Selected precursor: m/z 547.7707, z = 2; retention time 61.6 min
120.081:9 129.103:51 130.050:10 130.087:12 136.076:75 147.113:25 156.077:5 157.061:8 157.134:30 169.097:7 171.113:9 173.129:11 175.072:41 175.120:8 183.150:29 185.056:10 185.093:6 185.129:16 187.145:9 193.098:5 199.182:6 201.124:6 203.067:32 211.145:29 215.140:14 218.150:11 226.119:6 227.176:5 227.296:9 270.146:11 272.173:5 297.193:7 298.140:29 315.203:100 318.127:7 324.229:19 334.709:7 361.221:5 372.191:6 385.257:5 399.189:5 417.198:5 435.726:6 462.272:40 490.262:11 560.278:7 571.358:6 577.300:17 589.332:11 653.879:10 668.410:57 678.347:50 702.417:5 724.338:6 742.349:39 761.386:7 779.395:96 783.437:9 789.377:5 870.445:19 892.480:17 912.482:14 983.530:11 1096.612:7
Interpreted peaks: 120.081 -> imm. F; 129.103 -> y1-H2O+; 130.087 -> y1-NH3+; 147.113 -> y1+; 169.097 -> internal PA; 175.072 -> a2+; 185.056 -> b2-H2O+; 187.145 -> internal LT-CO; 201.124 -> y2-NH3+; 203.067 -> b2+; 215.140 -> internal LT; 218.150 -> y2+; 297.193 -> y3-H2O+; 298.140 -> b3-H2O+; 315.203 -> y3+; 399.189 -> b4-H2O+; 417.198 -> b4+; 462.272 -> y4+; 490.262 -> y9++; 560.278 -> y5-NH3+; 577.300 -> y5+; 678.347 -> y6+; 761.386 -> y7-H2O+; 779.395 -> y7+; 892.480 -> y8+
Best hit: N[Deamidated]SLTTDFPAK (98%)
PTMs: deamidation on N1 | Elemental formula: C48H75N11O18 | Calculated monoisotopic mass: 1093.5292 Da | Matched intensity: 54% | Cleavages seen: 9 of 9 | Precursor neutral mass: 1093.527 Da | Residues the ladder does not order: none

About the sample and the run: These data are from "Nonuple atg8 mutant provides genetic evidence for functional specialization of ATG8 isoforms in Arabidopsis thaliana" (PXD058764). Origin (species): Arabidopsis thaliana. Sample conditions: strain: Col-0; material: seedlings, 7-day-old; extract: streptavidin pull-down of biotinylated proteins, on-bead trypsin digest. Proteins were cut into peptides with trypsin. Instrument: Orbitrap Exploris 480 (fragmentation by HCD).